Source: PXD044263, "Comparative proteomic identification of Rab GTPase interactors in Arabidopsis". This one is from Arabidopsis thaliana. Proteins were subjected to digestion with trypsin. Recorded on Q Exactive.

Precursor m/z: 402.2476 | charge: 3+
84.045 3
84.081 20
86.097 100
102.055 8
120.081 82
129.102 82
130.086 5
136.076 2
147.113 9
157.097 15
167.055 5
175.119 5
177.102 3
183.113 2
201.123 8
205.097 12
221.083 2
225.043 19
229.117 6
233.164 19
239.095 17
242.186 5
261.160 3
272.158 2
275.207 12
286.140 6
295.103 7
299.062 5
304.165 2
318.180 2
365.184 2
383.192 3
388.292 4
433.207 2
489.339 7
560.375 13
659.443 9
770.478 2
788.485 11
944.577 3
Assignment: IFGVEVATLKK
Chance of being right: 99%
Theoretical neutral mass: 1203.7227 Da; Precursor error: -1.4 ppm; Matched intensity: 87%; Bonds covered: 9 of 10; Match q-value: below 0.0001; Precursor neutral mass: 1203.721 Da; Order taken from the database: I1-F2
Fragment annotation: 84.045 [immonium E-H2O] | 84.081 [immonium K-NH3] | 86.097 [immonium L/I] | 102.055 [immonium E] | 120.081 [immonium F] | 129.102 [y1-H2O] | 130.086 [y1-NH3] | 147.113 [y1] | 157.097 [GV internal] | 177.102 [FG-CO internal] | 201.123 [VE-CO internal] | 205.097 [FG internal] | 229.117 [VE internal] | 233.164 [a2] | 242.186 [LK internal] | 261.160 [b2] | 272.158 [VAT internal] | 275.207 [y2] | 286.140 [GVE internal] | 304.165 [FGV internal] | 318.180 [b3] | 388.292 [y3] | 433.207 [FGVE internal] | 489.339 [y4] | 560.375 [y5] | 659.443 [y6] | 770.478 [y7-H2O] | 788.485 [y7] | 944.577 [y9]